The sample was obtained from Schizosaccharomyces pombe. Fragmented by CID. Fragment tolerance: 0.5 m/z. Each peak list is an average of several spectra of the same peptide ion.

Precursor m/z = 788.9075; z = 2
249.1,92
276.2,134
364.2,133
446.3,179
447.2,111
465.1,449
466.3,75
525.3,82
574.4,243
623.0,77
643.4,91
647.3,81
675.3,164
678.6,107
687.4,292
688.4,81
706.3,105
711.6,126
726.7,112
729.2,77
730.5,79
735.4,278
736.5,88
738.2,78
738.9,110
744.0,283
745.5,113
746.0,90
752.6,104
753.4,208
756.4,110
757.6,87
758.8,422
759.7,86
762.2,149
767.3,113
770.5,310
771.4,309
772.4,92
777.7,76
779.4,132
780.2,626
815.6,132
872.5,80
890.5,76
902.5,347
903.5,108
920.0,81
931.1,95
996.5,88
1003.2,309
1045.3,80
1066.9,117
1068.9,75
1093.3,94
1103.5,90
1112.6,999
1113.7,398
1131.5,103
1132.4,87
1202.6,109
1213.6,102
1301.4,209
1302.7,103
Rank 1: Q(pyro)HDTPLSQIQAVTR, 0.99
Formula: C67H109N21O23 | Calculated monoisotopic mass: 1575.8005 Da | Share of listed intensity explained: 52% | From protein: Glutathione hydrolase proenzyme 2 (ggt2, O14194) | Species: Schizosaccharomyces pombe | Order taken from the database: Q1-H2, P5-L6, T13-R14
Marked peaks: 249.1 -> b_2, 276.2 -> y_2, 364.2 -> b_3, 446.3 -> y_4, 465.1 -> b_4, 466.3 -> b_4 isotope, 574.4 -> y_5, 647.3 -> a_6, 675.3 -> b_6, 687.4 -> y_6, 688.4 -> y_6 isotope, 762.2 -> b_7, 780.2 -> precursor-H2O^2+, 815.6 -> y_7, 872.5 -> b_8-H2O, 890.5 -> b_8, 902.5 -> y_8, 903.5 -> y_8 isotope, 1003.2 -> b_9, 1112.6 -> y_10, 1113.7 -> y_10 isotope, 1131.5 -> b_10, 1132.4 -> b_10 isotope, 1202.6 -> b_11, 1213.6 -> y_11